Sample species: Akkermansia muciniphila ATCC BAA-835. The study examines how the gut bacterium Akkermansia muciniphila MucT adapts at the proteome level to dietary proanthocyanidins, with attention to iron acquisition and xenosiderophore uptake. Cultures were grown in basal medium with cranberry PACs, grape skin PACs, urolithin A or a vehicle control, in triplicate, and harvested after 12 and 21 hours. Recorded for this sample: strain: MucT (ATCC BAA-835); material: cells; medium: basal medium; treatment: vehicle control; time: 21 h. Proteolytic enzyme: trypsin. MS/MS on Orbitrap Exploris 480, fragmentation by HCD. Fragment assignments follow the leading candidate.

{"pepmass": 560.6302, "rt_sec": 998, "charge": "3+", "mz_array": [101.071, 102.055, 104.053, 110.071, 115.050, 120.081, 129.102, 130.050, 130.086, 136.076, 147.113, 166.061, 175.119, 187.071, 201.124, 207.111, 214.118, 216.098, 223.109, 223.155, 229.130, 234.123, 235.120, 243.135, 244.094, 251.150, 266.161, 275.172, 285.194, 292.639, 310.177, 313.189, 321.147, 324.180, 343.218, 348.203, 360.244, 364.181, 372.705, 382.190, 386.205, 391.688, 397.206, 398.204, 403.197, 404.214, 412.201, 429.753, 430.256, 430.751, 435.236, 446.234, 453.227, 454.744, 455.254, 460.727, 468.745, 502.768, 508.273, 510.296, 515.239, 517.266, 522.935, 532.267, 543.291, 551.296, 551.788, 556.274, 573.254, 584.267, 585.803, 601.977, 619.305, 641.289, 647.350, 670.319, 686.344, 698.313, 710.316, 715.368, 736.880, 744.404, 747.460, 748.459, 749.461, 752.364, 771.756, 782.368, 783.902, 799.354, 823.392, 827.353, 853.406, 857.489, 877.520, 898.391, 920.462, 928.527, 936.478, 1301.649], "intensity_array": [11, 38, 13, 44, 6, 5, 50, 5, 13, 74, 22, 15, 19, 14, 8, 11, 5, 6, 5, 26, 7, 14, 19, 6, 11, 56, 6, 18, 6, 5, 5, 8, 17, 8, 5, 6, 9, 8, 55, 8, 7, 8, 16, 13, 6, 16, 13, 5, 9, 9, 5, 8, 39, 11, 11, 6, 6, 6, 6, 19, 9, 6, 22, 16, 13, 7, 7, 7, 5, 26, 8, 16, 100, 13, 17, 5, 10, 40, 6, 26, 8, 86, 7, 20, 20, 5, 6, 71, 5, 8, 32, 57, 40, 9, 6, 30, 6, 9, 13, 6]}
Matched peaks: 147.11: y1 +K; 310.18: y2 +Y; 397.21: y3 +S; 510.30: y4 +I; 647.35: y5 +H; 324.18: y5 2+; 744.40: y6 +P; 372.71: y6 2+; 857.49: y7 +L; 928.53: y8 +A; 1301.65: y11 +DEE; 715.37: y12 2+ +K; 783.90: y13 2+ +H; 522.94: y13 3+; 251.15: b2 +LH; 752.36: b6; 823.39: b7 +A; 412.20: b7 2+; 936.48: b8 +L; 468.75: b8 2+; 517.27: b9 2+ +P; 585.80: b10 2+ +H; 129.10: y1-H2O; 130.09: y1-NH3; 403.20: b7-H2O 2+; 508.27: b9-H2O 2+; 223.16: a2; 348.20: internal-LPH; 435.24: internal-PHIS; 102.06: immonium E; 110.07: immonium H; 136.08: immonium Y
Call: LHKDEEALPHISYK (99%)
Monoisotopic mass: 1678.8679 Da
Precursor mass error: +0.5 ppm
Share of listed intensity explained: 42%
Bond coverage: 11 of 13
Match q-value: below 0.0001
Protein: Binding-protein-dependent transport systems inner membrane component (Amuc_1854, B2UN57)
Residues: 228-241
Taxon: Akkermansia muciniphila
Precursor neutral mass: 1678.869 Da
Further peaks fit a co-eluting peptide: HIMAMGGEAYSQEGAK, charge 3, m/z 560.59; its peaks: 275.17: y3; 382.19: b3; 404.21: y4; 453.23: b4; 584.27: b5; 619.31: y6; 641.29: b6; 698.31: b7; 782.37: y7; 827.35: b8; 853.41: y8; 898.39: b9